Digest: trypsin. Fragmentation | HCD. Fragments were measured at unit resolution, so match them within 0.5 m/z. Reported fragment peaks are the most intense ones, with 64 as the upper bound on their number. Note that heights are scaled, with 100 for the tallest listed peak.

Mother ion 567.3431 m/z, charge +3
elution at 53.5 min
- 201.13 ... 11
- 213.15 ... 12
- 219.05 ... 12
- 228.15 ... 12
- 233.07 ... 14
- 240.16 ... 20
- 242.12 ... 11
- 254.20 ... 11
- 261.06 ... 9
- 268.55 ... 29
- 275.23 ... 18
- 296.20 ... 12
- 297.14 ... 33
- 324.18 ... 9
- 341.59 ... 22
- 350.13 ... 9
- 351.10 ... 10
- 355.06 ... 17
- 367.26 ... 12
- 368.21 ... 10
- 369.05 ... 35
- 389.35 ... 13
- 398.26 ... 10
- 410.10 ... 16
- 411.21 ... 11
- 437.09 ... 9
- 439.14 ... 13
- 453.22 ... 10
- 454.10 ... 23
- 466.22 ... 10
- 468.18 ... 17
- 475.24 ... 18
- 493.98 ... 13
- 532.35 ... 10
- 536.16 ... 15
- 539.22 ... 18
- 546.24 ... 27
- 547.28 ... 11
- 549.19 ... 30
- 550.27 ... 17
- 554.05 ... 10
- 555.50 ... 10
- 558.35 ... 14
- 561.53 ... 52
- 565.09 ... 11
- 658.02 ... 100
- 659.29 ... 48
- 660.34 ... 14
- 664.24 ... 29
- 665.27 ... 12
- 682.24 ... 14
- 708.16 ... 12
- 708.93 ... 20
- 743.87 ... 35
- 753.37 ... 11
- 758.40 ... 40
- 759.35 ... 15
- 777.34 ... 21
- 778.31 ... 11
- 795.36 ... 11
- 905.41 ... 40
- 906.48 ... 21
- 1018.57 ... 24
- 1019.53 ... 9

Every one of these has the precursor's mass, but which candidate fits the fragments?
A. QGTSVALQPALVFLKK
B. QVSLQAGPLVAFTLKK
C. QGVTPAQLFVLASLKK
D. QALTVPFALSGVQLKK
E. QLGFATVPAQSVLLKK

The peptide is QGVTPAQLFVLASLKK (C).

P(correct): 0.99
Ion assignments:
  658.02 y12²⁺
  561.53 p-H2O³⁺
  659.29 y6
  905.41 y8
  758.40 y7
  369.05 b4-NH3
  664.24 b7-H2O
  546.24 y5
  1018.57 y9
  906.48 y8 isotope
  475.24 y4
  275.23 y2
  536.16 b6-H2O
  759.35 y7 isotope
  682.24 b7
  660.34 y6 isotope
  547.28 y5 isotope
  795.36 b8
  398.26 b8²⁺
  453.22 y8²⁺
  1019.53 y9 isotope